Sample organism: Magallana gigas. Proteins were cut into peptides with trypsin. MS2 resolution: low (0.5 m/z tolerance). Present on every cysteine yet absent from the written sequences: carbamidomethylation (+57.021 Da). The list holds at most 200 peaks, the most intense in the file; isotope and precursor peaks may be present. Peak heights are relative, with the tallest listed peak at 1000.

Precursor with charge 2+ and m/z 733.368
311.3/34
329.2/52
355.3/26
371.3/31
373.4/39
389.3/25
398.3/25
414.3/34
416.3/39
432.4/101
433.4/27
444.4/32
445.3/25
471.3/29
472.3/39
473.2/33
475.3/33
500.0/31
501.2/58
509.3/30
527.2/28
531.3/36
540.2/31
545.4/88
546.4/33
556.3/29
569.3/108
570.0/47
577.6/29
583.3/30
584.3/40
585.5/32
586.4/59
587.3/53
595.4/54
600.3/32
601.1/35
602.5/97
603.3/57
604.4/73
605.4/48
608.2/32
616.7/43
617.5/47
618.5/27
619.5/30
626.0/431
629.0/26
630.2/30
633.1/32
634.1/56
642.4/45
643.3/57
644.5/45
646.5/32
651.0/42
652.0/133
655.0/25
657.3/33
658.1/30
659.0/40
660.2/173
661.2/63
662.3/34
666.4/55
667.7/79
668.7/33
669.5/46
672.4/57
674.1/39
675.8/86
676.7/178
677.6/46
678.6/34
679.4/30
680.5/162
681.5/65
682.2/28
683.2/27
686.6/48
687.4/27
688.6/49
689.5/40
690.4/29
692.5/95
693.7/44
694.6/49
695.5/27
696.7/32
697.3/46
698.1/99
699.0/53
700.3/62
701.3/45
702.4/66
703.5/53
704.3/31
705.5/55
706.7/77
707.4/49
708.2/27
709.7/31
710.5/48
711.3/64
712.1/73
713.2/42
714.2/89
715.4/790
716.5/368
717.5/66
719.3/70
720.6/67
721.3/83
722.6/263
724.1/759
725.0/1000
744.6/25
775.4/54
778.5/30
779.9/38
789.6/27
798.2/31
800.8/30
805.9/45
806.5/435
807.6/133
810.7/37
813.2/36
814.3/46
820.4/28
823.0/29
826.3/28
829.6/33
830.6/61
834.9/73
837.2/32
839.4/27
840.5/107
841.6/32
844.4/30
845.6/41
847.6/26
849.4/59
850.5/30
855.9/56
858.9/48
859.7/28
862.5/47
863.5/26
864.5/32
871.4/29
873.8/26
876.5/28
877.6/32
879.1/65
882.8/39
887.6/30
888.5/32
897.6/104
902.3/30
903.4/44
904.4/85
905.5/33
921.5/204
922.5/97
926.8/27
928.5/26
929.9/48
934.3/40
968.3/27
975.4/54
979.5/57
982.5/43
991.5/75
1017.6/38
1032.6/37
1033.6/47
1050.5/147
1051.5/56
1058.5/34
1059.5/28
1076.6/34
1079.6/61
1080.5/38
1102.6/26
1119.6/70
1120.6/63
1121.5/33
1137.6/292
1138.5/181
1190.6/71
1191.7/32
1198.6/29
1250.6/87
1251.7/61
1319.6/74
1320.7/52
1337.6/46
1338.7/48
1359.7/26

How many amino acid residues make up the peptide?
Number of residues: 12.

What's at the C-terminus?
The residue is lysine (K).

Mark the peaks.
b3 = 329.2 | b4-H2O = 398.3 | b4 = 416.3 | y3 = 432.4 | y3 M+1 = 433.4 | y4 or b5 = 545.4 | y9^2 = 569.3 | y10^2 = 626.0 | b6 = 660.2 | b6 M+1 = 661.2 | y11^2 = 676.7 | y5 = 692.5 | y5 M+1 = 693.7 | prec-H2O^2 = 724.1 | y6 = 806.5 | y6 M+1 = 807.6 | b8-NH3 or y7-NH3 = 904.4 | y7 or b8 = 921.5 | y8 = 1050.5 | y8 M+1 = 1051.5 | y9 = 1137.6 | y9 M+1 = 1138.5 | b10 = 1190.6 | b10 M+1 = 1191.7 | y10 = 1250.6 | y10 M+1 = 1251.7 | b11 = 1319.6 | b11 M+1 = 1320.7

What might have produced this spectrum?
* NTLSEDNFLREK (very strong)

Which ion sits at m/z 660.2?
The peak at m/z 660.2 is b6: the first 6 residues (NTLSED), charge 1+.

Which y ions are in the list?
y3, y5, y6, y8, y9, y10 and y11.

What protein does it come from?
Sema domain-containing protein (A0A8W8LTF4), residues 1450 to 1461; it is shared, with other genes numbering 1.